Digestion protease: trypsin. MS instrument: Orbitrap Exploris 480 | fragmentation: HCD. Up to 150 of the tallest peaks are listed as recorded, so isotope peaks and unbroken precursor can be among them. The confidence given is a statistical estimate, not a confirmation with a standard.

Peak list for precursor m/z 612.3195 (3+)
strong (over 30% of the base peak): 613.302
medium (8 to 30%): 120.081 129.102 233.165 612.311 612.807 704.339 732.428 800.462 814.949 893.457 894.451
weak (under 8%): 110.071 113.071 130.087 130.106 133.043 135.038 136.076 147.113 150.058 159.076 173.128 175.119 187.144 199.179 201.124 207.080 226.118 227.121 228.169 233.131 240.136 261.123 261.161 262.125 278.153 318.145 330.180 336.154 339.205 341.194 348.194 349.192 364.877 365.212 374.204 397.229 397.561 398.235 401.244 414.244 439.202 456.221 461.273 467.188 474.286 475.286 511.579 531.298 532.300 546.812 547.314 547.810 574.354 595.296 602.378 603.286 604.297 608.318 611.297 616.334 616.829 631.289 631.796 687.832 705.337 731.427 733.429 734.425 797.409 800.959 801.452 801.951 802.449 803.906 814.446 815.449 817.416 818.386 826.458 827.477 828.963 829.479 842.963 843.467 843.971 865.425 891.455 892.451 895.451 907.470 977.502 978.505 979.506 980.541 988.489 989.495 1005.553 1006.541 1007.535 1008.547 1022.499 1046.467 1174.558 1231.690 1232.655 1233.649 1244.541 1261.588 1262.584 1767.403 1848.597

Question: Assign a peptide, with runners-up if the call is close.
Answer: IFSLLSGEGNITFN(deam)GHK
Probability correct: 99%
Competing matches: none

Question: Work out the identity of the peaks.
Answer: 129.10: y(1)-H2O, 120.08: immonium F, 233.17: a(2), 704.34: y(6), 456.22: y(4), 261.16: b(2), 1233.65: b(12) iso1, 147.11: y(1), 1232.66: b(12), 1261.59: y(12), 330.18: b(3)-H2O, 1262.58: y(12) iso1, 574.35: b(5), 603.29: y(5), 631.80: y(12)++ iso1, 687.83: y(13)++, 705.34: y(6) iso1, 130.11: y(1)-H2O iso1, 1174.56: y(11), 348.19: b(3), 1244.54: y(12)-NH3, 631.29: y(12)++, 817.42: y(7), 461.27: b(4), 110.07: immonium H, 988.49: y(9), 130.09: y(1)-NH3, 439.20: y(4)-NH3, 341.19: y(3)

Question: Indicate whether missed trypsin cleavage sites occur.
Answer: Zero.

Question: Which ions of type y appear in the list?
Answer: y1, y3, y4, y5, y6, y7, y9, y11, y12 and y13.